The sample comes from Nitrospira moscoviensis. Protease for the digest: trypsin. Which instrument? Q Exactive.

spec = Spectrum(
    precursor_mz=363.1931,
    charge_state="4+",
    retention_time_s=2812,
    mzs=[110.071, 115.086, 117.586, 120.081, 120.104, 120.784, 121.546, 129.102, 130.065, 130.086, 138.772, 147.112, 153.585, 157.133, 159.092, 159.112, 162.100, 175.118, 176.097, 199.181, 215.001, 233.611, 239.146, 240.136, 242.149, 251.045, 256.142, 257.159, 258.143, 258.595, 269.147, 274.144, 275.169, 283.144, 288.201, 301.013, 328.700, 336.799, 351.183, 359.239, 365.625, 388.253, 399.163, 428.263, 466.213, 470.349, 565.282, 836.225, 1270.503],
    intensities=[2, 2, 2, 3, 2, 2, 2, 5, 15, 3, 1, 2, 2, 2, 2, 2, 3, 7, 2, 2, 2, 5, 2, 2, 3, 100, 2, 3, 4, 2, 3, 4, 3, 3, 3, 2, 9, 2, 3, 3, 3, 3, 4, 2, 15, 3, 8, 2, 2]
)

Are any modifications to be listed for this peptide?
No, there is none to report.

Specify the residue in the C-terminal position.
K, lysine.

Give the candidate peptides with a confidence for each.
RGHDVPWDVLQK, probability 0.99

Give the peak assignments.
* 147.112 = y1
* 275.169 = y2
* 388.253 = y3
* 351.183 = b3
* 176.097 = b3++
* 466.213 = b4
* 233.611 = b4++
* 565.282 = b5
* 283.144 = b5++
* 129.102 = y1-H2O
* 130.086 = y1-NH3
* 257.159 = y2-H2O
* 258.143 = y2-NH3
* 399.163 = int(PWD)
* 110.071 = imm H
* 159.092 = imm W